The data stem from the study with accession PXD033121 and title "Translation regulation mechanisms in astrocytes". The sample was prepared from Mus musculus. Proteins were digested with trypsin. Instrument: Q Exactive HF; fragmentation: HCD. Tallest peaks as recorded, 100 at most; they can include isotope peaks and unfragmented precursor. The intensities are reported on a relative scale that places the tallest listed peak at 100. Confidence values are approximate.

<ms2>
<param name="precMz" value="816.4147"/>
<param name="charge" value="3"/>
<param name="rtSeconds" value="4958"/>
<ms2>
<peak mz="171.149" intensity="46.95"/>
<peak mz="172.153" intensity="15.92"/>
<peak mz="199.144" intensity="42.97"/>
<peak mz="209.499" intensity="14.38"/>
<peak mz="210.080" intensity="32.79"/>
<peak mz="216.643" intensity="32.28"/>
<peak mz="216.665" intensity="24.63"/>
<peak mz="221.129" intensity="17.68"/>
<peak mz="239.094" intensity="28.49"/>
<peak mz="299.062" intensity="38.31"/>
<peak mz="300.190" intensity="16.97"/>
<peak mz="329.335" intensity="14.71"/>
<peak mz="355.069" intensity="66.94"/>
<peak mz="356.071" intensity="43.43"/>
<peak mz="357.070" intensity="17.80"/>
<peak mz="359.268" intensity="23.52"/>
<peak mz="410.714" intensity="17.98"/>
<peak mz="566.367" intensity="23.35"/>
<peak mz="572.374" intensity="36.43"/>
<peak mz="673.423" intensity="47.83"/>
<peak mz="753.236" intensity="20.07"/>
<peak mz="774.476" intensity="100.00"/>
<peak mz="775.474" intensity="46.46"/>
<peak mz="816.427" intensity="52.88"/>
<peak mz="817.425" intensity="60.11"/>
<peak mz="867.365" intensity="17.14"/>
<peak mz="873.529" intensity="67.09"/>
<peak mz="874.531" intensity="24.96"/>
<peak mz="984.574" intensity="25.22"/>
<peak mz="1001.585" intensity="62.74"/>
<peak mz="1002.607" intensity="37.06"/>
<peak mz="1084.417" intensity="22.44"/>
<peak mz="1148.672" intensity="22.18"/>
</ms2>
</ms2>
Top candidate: VVTFC(cam)DYAQNTFQVTTGGVVLK (confidence 0.90)
Modifications: carbamidomethylation on C5; Explained intensity: 51%; Bond coverage: 9 of 21; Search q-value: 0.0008; Measured neutral mass: 2446.222 Da; Residues the ladder does not order: F4-T11, G17-V19, V20-K22
Matched peaks:
171.149	a2
172.153	a2+i
199.144	b2
300.190	b3
359.268	y3
572.374	y6
673.423	y7
774.476	y8
775.474	y8+i
867.365	b7-H2O
873.529	y9
874.531	y9+i
984.574	y10-NH3
1001.585	y10
1148.672	y11